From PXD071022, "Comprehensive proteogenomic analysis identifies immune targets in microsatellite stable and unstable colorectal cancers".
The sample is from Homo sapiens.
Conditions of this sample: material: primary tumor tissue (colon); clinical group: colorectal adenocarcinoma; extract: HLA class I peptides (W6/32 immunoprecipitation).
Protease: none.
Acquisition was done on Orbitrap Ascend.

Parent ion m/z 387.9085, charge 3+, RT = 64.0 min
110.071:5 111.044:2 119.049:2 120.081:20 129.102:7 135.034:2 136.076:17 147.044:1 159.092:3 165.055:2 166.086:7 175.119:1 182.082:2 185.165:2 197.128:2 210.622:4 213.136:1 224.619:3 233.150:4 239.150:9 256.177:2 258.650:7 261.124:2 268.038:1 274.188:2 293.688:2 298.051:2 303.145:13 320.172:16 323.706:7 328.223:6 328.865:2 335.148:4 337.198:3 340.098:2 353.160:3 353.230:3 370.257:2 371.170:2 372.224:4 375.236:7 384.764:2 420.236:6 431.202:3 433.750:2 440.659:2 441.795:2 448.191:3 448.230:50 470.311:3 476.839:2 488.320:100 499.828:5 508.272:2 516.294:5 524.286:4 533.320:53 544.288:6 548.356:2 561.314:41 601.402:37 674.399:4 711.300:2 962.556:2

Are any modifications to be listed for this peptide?
No, nothing to report.

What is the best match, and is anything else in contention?
YRQLLVRTL (very strong)

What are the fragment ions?
imm. Y = 136.076; b3++ = 224.619; y2 = 233.150; int. VR = 256.177; b2-NH3 = 303.145; b2 = 320.172; y3-NH3 = 372.224; a3 = 420.236; b3-NH3 = 431.202; b3 = 448.230; y4-H2O = 470.311; y4 = 488.320; y8++ = 499.828; a4 = 533.320; b4-NH3 = 544.288; b4 = 561.314; y5 = 601.402; b5 = 674.399

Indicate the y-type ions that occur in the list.
y2, y4, y5 and y8.

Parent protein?
Coatomer subunit beta (COPB1, P53618), residues 379 to 387.

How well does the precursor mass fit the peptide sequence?
Computed m/z 387.9083, giving +0.6 ppm error.